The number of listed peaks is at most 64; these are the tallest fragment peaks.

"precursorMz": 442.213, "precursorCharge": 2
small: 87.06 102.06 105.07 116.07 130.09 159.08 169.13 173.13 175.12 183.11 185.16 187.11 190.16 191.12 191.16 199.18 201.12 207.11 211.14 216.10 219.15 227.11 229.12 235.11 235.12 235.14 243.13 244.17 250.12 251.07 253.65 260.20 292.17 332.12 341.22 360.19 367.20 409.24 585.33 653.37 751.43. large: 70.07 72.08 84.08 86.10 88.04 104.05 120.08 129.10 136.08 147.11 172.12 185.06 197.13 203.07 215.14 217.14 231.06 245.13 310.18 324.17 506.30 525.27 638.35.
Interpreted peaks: 147.11: y1 +K; 310.18: y2 +Y; 409.24: y3 +V; 506.30: y4 +P; 253.65: y4^2; 653.37: y5 +F; 231.06: b2 +DD; 129.10: y1-H2O; 130.09: y1-NH3; 292.17: y2-H2O; 88.04: a1; 203.07: a2; 360.19: internal PVY; 70.07: imm(P); 72.08: imm(V); 84.08: imm(K-NH3); 120.08: imm(F); 136.08: imm(Y)
Candidate peptides: {"DDFPVYK": "98%"}
PTMs: none
Calculated monoisotopic mass: 882.4123 Da
Intensity explained: 42%
Protein: RRM domain-containing protein (PLOB_00019558, A0ABN8NKH5)
Protein positions: 102-108
Taxon: Porites lobata
Order not shown by the fragments: none

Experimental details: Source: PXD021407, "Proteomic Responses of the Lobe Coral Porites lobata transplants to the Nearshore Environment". Sample: Porites lobata. Conditions of this sample: material: coral fragment; extract: host S9 post-mitochondrial protein fraction, tryptic digest. The sample was digested using trypsin. Recorded with HCD fragmentation (instrument: Q Exactive).